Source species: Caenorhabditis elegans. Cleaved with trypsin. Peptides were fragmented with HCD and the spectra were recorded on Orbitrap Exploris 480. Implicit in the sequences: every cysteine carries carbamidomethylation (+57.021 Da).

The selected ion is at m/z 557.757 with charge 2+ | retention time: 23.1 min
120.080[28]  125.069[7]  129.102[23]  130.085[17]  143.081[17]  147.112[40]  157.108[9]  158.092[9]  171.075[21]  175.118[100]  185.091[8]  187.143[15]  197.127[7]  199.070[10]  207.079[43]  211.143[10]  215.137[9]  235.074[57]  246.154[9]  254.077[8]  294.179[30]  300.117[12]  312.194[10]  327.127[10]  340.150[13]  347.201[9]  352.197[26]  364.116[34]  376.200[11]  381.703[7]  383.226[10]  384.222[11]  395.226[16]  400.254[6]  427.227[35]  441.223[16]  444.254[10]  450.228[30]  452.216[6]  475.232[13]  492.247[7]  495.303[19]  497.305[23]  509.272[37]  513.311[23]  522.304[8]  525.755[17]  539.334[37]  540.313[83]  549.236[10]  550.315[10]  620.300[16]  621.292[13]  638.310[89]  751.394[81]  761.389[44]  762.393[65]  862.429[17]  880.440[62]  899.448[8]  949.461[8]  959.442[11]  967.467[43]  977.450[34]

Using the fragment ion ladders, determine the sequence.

The uncharged mass of the precursor at m/z 557.757 (2+) is 1113.499 Da.

Here is the y series, read from the C-terminus and starting from water plus a proton (19.018):
y1 147.112: +128.094 = K
y2 294.179: +147.067 = F
y3 395.226: +101.047 = T
y4 509.272: +114.046 = N
y5 638.310: +129.038 = E
y6 751.394: +113.084 = L/I
y7 880.440: +129.046 = E
y8 967.467: +87.027 = S
Step from the last y ion to MH+: 147.04 = M(+15.99)

b series, N-terminal end first, starting from the mass of a proton (1.007):
b2 235.074: +234.067 = a mass that would fit M(+15.99) + S
b3 364.116: +129.042 = E

The sequence assigned to this spectrum is M(ox)SEIENTFK, and its computed mass is 1113.501 Da. The ladders do not distinguish L from I.

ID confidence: 0.99
Marked peaks:
120.08 imm F
129.10 y1-H2O
130.09 y1-NH3
147.11 y1
171.08 b2-CH4SO
207.08 a2
235.07 b2
294.18 y2
300.12 b3-CH4SO
364.12 b3
376.20 y6 2+
395.23 y3
475.23 y8-H2O 2+
492.25 y4-NH3
509.27 y4
525.76 prec-CH4SO 2+
549.24 prec-NH3 2+
620.30 y5-H2O
621.29 y5-NH3
638.31 y5
751.39 y6
862.43 y7-H2O
880.44 y7
949.46 y8-H2O
967.47 y8